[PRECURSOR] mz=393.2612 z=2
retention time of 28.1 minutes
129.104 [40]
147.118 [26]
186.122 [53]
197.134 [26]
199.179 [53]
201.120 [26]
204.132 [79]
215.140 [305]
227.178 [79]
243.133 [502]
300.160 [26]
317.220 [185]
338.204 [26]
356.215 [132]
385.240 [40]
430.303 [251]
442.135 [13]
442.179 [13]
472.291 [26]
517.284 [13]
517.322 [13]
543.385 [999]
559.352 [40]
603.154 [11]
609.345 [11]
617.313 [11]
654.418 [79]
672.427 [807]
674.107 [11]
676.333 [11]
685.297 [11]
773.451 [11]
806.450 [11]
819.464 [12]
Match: IEILLGK 50%; else LEILIGK 50%
These differ only by I and L, which have the same mass.
Peak identities for the first candidate: 543.385 = y5, 672.427 = y6, 243.133 = b2, 215.140 = a2, 430.303 = y4, 317.220 = y3, 356.215 = b3, 204.132 = y2, 654.418 = y6-H2O, 186.122 = y2-H2O, 338.204 = b3-H2O

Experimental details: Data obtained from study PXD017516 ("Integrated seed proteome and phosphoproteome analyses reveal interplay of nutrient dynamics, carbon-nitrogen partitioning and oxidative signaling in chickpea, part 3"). Organism(s): Cicer arietinum. Cleaved with trypsin. Acquisition was done on TripleTOF 6600.